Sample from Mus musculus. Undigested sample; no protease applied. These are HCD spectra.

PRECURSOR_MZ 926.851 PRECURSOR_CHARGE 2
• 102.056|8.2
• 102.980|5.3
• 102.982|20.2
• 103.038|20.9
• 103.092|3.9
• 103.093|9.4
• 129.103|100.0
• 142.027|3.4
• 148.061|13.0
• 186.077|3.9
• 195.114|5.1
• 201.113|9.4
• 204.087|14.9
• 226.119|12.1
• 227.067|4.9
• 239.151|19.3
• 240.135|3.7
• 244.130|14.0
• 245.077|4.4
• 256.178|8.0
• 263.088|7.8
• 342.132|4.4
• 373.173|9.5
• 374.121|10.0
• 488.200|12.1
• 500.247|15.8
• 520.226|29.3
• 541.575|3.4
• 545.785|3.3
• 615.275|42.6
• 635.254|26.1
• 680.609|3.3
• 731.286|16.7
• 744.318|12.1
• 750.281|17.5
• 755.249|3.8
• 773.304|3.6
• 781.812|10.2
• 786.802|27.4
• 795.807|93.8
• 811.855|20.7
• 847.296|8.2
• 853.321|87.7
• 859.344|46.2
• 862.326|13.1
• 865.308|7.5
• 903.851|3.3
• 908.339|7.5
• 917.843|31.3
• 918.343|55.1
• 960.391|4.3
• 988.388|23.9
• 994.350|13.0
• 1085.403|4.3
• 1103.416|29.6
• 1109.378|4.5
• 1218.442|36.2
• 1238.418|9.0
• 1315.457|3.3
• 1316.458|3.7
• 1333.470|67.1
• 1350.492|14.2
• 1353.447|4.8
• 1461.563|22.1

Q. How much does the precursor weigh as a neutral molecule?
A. Neutral mass = 2 × (m/z − 1.00728) = 1851.687 Da.

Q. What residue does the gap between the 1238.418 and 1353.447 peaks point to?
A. Spacing 115.029 -> aspartate (D), residue mass 115.027.

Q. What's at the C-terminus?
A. Glutamate, symbol E.

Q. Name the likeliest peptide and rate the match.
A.
- VREDDEDEDDDKEDE: 99%

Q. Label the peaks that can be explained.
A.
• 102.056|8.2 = imm. E
• 102.980|5.3 = ?
• 102.982|20.2 = ?
• 103.038|20.9 = ?
• 103.092|3.9 = ?
• 103.093|9.4 = ?
• 129.103|100.0 = ?
• 142.027|3.4 = ?
• 148.061|13.0 = y1
• 186.077|3.9 = ?
• 195.114|5.1 = ?
• 201.113|9.4 = ?
• 204.087|14.9 = ?
• 226.119|12.1 = ?
• 227.067|4.9 = ?
• 239.151|19.3 = b2-NH3
• 240.135|3.7 = ?
• 244.130|14.0 = internal DK
• 245.077|4.4 = y2-H2O
• 256.178|8.0 = b2
• 263.088|7.8 = y2
• 342.132|4.4 = ?
• 373.173|9.5 = internal DKE
• 374.121|10.0 = y3-H2O
• 488.200|12.1 = internal DDKE
• 500.247|15.8 = b4
• 520.226|29.3 = y4
• 541.575|3.4 = ?
• 545.785|3.3 = ?
• 615.275|42.6 = b5
• 635.254|26.1 = y5
• 680.609|3.3 = ?
• 731.286|16.7 = b12++
• 744.318|12.1 = b6
• 750.281|17.5 = y6
• 755.249|3.8 = ?
• 773.304|3.6 = ?
• 781.812|10.2 = ?
• 786.802|27.4 = b13-H2O++
• 795.807|93.8 = b13++
• 811.855|20.7 = ?
• 847.296|8.2 = y7-H2O
• 853.321|87.7 = b14++
• 859.344|46.2 = b7
• 862.326|13.1 = ?
• 865.308|7.5 = y7
• 903.851|3.3 = ?
• 908.339|7.5 = ?
• 917.843|31.3 = precursor-H2O++
• 918.343|55.1 = precursor-NH3++
• 960.391|4.3 = a8
• 988.388|23.9 = b8
• 994.350|13.0 = y8
• 1085.403|4.3 = b9-H2O
• 1103.416|29.6 = b9
• 1109.378|4.5 = y9
• 1218.442|36.2 = b10
• 1238.418|9.0 = y10
• 1315.457|3.3 = b11-H2O
• 1316.458|3.7 = b11-H2O iso1
• 1333.470|67.1 = b11
• 1350.492|14.2 = ?
• 1353.447|4.8 = y11
• 1461.563|22.1 = b12

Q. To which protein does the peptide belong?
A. Testican-1 (Spock1, Q62288), residues 423 to 437.

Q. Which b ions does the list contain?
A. b2, b4, b5, b6, b7, b8, b9, b10, b11, b12, b13 and b14.

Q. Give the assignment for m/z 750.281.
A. The peak at m/z 750.281 comes from y6, that is, the last 6 residues (DDKEDE), charge 1+.